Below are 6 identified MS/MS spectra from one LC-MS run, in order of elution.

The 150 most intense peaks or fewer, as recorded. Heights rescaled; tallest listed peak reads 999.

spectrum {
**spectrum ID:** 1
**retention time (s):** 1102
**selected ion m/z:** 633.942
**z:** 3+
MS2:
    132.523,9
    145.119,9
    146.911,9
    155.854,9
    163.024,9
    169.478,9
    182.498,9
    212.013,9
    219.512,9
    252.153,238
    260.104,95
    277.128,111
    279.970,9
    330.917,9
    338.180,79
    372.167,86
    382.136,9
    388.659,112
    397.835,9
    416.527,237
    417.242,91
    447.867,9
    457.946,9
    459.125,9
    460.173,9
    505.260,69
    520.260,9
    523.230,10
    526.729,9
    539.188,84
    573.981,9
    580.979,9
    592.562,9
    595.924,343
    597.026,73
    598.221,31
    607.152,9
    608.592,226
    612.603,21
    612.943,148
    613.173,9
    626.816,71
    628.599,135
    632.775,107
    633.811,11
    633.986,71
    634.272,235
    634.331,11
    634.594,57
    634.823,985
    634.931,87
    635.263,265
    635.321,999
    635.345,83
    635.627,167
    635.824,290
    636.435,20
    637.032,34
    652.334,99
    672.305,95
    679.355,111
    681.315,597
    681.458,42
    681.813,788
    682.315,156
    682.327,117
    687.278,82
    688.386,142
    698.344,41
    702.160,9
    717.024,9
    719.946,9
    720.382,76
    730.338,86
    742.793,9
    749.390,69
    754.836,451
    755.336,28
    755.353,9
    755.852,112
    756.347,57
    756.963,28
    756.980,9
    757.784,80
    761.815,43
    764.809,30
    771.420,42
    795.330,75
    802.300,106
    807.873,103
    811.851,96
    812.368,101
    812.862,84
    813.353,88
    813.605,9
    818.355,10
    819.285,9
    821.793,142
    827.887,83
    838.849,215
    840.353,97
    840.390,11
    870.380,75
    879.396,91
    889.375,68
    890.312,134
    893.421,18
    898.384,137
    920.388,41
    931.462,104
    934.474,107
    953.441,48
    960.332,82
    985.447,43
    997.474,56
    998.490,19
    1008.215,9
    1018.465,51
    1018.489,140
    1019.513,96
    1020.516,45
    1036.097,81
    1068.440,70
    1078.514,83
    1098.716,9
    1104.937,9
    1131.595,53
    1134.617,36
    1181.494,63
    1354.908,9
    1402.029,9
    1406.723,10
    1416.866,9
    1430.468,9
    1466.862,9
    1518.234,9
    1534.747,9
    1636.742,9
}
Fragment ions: 505.260 y4, 893.421 y7, 1078.514 y10, 681.315 y12^2, 754.836 y13^2, 811.851 y14^2, 539.188 b4, 260.104 b2-H2O, 681.813 y12^2 M+1, 682.315 y12^2 M+2, 755.336 y13^2 M+1
Top candidate: NYNM[Oxidation]PWGAGHNHC[Carbamidomethyl]LGR
How sure: probable, 90%
Modified residues: oxidation on M4 and carbamidomethylation on C13
Monoisotopic mass: 1898.8053 Da
Explained intensity: 20%
Backbone bonds with an ion: 6 of 15
Organism: Homo sapiens

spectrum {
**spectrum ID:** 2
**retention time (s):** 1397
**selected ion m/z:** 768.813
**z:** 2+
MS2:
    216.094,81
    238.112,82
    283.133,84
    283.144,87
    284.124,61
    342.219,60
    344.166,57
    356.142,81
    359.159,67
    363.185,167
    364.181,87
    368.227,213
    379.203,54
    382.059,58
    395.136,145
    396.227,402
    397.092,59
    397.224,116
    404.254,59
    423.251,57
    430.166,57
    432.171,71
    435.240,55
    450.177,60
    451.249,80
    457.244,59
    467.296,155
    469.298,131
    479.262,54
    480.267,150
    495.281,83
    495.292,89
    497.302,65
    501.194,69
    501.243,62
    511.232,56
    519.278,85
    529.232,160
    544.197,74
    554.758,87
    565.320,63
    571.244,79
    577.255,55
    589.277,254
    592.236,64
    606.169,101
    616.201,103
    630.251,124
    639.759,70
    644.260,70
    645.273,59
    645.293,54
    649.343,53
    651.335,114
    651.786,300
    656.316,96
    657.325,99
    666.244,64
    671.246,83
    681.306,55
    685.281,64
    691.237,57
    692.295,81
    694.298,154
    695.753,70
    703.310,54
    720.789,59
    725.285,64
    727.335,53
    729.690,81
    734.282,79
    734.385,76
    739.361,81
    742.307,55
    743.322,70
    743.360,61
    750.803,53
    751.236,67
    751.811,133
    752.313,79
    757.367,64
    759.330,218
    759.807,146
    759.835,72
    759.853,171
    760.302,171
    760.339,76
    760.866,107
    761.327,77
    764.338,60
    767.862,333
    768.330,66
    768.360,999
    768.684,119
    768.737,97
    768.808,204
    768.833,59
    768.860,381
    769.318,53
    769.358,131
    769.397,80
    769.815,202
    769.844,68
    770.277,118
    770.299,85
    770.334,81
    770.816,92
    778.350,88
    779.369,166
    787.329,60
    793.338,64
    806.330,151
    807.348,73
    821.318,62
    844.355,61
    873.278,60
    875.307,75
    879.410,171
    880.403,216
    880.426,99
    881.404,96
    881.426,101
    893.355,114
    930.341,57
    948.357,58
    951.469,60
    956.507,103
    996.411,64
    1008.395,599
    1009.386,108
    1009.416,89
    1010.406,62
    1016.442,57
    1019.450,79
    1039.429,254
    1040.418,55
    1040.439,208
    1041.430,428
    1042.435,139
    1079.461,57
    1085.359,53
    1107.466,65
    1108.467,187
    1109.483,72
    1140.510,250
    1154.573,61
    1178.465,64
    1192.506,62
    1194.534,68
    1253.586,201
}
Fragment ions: 363.185 y3, 589.277 y5, 806.330 y7, 893.355 y8, 1008.395 y9, 1107.466 y10, 430.166 b3, 529.232 b4, 644.260 b5, 948.357 b8, 511.232 b4-H2O, 930.341 b8-H2O, 216.094 a2, 501.243 a4, 759.807 p-H2O^2, 760.302 p-NH3^2, 768.808 p^2
Top candidate: QDWVDSGC[Carbamidomethyl]PEESK
How sure: secure, 99%
Modified residues: carbamidomethylation on C8
Monoisotopic mass: 1535.6198 Da
Explained intensity: 15%
Backbone bonds with an ion: 6 of 12
Organism: Homo sapiens

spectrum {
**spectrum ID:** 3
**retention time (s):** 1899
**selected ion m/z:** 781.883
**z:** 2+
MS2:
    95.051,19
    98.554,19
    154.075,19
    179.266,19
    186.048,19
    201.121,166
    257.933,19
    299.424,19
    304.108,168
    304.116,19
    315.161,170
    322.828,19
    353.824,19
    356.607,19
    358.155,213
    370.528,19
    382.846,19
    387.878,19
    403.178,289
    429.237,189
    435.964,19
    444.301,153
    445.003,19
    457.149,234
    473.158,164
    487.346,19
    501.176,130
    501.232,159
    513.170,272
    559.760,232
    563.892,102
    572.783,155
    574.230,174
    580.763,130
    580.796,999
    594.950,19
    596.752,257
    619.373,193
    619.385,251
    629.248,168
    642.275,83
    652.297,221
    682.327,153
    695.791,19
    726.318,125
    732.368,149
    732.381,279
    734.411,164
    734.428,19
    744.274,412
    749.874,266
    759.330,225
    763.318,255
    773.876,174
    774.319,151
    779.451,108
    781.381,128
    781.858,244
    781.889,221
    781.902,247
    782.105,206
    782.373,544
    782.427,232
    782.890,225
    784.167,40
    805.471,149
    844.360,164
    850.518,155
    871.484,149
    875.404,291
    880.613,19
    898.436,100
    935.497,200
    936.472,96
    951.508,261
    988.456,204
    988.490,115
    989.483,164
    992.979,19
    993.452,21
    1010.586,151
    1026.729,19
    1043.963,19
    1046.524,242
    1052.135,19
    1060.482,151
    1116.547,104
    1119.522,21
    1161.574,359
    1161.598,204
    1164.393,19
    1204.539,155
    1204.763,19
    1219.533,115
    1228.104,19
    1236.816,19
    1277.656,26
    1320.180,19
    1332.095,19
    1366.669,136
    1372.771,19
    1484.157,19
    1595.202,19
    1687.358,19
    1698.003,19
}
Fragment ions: 619.385 y5, 734.411 y6, 935.497 y8, 580.796 y10^2, 732.368 y13^2, 201.121 b2, 403.178 b4, 1204.539 b11, 871.484 y8-CH4SO, 1046.524 y9-NH3, 781.889 p^2, 304.116 internal TSD
Top candidate: VTSDPQSNDIM[Oxidation]LVK
How sure: probable, 95%
Modified residues: oxidation on M11
Monoisotopic mass: 1561.7658 Da
Explained intensity: 21%
Backbone bonds with an ion: 7 of 13
Organism: Homo sapiens

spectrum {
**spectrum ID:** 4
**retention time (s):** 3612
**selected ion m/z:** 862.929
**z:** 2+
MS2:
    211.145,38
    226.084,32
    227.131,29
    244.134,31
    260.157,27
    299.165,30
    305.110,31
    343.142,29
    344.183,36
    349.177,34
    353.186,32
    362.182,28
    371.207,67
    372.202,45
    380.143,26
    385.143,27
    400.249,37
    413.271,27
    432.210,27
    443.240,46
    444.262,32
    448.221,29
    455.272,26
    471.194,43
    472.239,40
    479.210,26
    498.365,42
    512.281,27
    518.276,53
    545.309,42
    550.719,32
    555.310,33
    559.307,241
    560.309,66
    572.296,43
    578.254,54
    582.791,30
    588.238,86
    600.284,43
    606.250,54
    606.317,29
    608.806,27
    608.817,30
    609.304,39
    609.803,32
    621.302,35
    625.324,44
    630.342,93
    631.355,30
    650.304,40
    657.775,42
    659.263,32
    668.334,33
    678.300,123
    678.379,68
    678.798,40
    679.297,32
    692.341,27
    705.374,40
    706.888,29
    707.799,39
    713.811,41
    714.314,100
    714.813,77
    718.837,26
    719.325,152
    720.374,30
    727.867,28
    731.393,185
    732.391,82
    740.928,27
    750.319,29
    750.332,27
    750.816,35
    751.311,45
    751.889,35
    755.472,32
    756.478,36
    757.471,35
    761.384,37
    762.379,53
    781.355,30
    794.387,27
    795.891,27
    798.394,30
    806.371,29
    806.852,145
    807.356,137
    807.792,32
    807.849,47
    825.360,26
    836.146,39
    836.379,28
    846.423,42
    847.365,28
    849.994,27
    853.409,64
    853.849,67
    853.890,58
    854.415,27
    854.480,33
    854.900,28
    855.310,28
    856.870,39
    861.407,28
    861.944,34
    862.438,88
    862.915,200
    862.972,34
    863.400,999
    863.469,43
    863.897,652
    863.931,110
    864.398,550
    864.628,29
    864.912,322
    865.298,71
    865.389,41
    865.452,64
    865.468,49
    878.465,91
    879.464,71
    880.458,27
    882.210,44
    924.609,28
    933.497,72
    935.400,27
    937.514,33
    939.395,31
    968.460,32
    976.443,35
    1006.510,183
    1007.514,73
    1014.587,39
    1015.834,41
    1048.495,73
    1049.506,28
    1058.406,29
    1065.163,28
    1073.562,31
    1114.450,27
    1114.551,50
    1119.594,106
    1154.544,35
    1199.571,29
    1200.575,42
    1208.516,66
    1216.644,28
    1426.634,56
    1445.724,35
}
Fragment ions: 349.177 y3, 559.307 y5, 630.342 y6, 731.393 y7, 878.465 y8, 1006.510 y9, 1119.594 y10, 798.394 y15^2, 606.250 b6, 719.325 b7, 244.134 y2-H2O, 761.384 y14-NH3^2, 588.238 b6-H2O, 976.443 b9-H2O, 1445.724 b14-H2O, 578.254 a6, 560.309 y5 M+1, 732.391 y7 M+1, 879.464 y8 M+1, 1007.514 y9 M+1
Top candidate: EGFSGQIQFTAPLSDK
How sure: secure, 99%
Modified residues: none
Monoisotopic mass: 1723.8417 Da
Explained intensity: 18%
Backbone bonds with an ion: 8 of 15
Organism: Homo sapiens

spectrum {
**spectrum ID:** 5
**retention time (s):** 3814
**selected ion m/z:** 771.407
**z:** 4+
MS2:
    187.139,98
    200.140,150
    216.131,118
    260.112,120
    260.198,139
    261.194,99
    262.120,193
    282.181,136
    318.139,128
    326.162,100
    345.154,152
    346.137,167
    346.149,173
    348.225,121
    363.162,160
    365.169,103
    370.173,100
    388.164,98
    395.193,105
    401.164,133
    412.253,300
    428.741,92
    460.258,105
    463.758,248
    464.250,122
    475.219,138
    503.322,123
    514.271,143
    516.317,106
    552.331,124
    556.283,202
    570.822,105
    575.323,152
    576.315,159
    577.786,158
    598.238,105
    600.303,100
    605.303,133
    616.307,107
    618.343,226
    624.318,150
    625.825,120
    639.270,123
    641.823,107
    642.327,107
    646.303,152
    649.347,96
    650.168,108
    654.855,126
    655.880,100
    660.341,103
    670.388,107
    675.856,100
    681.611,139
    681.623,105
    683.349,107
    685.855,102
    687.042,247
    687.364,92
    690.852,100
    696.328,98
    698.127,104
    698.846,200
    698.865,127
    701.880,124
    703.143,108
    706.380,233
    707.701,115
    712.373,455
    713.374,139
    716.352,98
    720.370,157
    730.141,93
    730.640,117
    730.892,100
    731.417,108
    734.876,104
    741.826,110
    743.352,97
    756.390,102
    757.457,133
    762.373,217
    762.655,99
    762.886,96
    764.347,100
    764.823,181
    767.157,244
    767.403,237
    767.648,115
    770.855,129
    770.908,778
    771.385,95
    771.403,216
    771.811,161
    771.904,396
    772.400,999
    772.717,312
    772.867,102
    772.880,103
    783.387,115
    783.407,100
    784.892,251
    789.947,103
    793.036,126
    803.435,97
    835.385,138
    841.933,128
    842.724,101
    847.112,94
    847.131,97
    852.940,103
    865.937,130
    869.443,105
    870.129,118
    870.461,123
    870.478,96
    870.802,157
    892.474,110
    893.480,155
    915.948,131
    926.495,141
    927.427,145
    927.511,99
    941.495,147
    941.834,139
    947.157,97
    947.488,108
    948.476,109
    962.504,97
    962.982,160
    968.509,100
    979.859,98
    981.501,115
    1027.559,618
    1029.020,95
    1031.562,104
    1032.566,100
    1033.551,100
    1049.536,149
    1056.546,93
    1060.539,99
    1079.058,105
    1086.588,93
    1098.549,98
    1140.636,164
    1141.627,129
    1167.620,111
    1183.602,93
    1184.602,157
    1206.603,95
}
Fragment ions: 412.253 y4, 575.323 y5, 712.373 y6, 926.495 y8, 463.758 y8^2, 1027.559 y9, 514.271 y9^2, 1140.636 y10, 570.822 y10^2, 655.880 y12^2, 892.474 y17^2, 262.120 b2, 363.162 b3, 1079.058 b20^2, 947.157 b26^3, 345.154 b3-H2O, 346.137 b3-NH3, 870.478 b8-H2O, 641.823 b11-NH3^2, 784.892 b14-H2O^2, 962.982 b18-H2O^2, 767.157 p-NH3^4, 771.403 p^4, 642.327 b11-NH3^2 M+1, 713.374 y6 M+1, 767.403 p-NH3^4 M+1, 767.648 p-NH3^4 M+2, 947.488 b26^3 M+1
Top candidate: FNTLAELVHHHSTVADGLITTLHYPAPK
How sure: probable, 90%
Modified residues: none
Monoisotopic mass: 3081.6036 Da
Explained intensity: 24%
Backbone bonds with an ion: 11 of 27
Organism: Homo sapiens

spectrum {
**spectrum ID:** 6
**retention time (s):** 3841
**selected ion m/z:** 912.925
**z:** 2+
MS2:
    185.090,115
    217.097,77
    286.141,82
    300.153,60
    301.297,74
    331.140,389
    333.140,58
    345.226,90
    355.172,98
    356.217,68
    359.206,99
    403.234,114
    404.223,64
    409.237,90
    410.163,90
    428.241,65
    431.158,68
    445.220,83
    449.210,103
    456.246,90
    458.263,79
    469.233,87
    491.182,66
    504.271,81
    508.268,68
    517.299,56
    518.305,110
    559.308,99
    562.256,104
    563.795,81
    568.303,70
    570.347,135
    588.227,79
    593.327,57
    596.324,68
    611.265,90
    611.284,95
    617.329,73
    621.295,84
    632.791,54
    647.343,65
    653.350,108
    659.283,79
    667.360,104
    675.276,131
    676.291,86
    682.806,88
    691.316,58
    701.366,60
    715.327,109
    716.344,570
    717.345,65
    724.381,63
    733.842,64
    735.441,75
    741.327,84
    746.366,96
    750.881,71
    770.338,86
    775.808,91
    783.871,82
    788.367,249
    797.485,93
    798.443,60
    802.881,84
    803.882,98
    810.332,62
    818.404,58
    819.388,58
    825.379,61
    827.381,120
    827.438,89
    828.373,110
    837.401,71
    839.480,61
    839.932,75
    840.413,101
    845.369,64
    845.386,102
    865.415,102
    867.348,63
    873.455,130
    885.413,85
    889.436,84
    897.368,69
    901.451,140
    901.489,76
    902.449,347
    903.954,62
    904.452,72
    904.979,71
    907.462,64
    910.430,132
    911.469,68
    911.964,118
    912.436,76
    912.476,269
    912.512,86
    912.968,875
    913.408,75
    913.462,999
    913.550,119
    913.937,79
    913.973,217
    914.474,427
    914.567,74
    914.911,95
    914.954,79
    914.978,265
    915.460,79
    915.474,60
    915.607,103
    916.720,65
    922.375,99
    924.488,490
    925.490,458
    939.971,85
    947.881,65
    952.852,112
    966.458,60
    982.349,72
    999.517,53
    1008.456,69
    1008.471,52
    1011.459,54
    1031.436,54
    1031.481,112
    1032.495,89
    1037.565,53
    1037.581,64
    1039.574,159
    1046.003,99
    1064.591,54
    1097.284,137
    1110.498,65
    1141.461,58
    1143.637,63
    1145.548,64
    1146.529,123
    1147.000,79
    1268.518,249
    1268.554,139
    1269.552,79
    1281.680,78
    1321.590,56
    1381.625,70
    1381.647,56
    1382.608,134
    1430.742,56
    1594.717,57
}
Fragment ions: 504.271 y4, 716.344 y6, 845.386 y7, 1008.456 y8, 1268.518 y10, 1381.625 y11, 691.316 y11^2, 331.140 b3, 1321.590 b11, 827.381 y7-H2O, 828.373 y7-NH3, 682.806 y11-NH3^2, 802.881 y13-H2O^2, 717.345 y6 M+1
Top candidate: AMQIIEMYEPDEDLK
How sure: secure, 99%
Modified residues: none
Monoisotopic mass: 1823.8321 Da
Explained intensity: 12%
Backbone bonds with an ion: 7 of 14
Organism: Homo sapiens

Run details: Species sampled: Homo sapiens. Proteomic and phosphoproteomic profiling of esophagogastric junction adenocarcinoma tumors and paired normal adjacent tissues from patients. The design supports tumor versus normal adjacent tissue comparisons and comparison of proteomic subtypes among tumors. Experimental condition: material: esophagogastric junction tissue. Peptides were generated by digestion with trypsin. Run on autoflex.